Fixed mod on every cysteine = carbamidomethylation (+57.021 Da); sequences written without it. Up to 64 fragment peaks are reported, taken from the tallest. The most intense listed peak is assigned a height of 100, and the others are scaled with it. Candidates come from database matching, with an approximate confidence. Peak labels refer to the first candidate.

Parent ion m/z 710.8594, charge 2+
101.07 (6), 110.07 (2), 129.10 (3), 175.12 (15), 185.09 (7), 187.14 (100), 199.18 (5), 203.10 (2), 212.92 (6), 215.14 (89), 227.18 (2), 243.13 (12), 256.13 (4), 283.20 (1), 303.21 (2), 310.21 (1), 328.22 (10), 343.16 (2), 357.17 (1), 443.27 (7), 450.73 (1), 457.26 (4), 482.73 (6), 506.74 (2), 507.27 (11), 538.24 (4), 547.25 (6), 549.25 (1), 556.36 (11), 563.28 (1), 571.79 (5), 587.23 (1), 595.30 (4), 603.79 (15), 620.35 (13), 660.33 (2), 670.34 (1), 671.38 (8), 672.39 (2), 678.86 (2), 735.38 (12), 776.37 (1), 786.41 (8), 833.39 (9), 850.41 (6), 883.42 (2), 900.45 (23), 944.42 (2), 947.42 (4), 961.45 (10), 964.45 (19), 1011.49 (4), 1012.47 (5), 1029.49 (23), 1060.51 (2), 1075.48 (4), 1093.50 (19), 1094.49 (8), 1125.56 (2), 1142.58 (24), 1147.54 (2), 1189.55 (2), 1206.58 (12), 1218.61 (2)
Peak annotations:
  175.12 y1
  303.21 y2
  507.27 y4
  620.35 y5
  735.38 y6
  850.41 y7
  964.45 y8
  482.73 y8^2
  1093.50 y9
  547.25 y9^2
  1206.58 y10
  603.79 y10^2
  660.33 y11^2
  215.14 b2
  328.22 b3
  457.26 b4
  443.27 y4-CH4SO
  556.36 y5-CH4SO
  671.38 y6-CH4SO
  786.41 y7-CH4SO
  833.39 y7-NH3
  900.45 y8-CH4SO
  947.42 y8-NH3
  450.73 y8-CH4SO^2
  1029.49 y9-CH4SO
  1075.48 y9-H2O
  538.24 y9-H2O^2
  1142.58 y10-CH4SO
  1189.55 y10-NH3
  571.79 y10-CH4SO^2
  310.21 b3-H2O
  187.14 a2
  678.86 parent-CH4SO^2
  199.18 internal LL-CO
  227.18 internal LL
  243.13 internal LE
  357.17 internal LEN
Interpretation: TLLENDDLGM(ox)KR [0.99]
PTMs: oxidation on M10
Formula: C58H101N17O22S
Monoisotopic mass: 1419.7028 Da
Precursor error: +1.0 ppm
Intensity explained: 85%
Cleavages seen: 10 of 11
Species: Dreissena polymorpha
Measured neutral mass: 1419.704 Da

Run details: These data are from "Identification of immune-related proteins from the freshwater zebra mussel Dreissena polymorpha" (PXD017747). The specimen is from Dreissena polymorpha. The protein sample was treated with trypsin for digestion. The mass spectrometer was Q Exactive HF.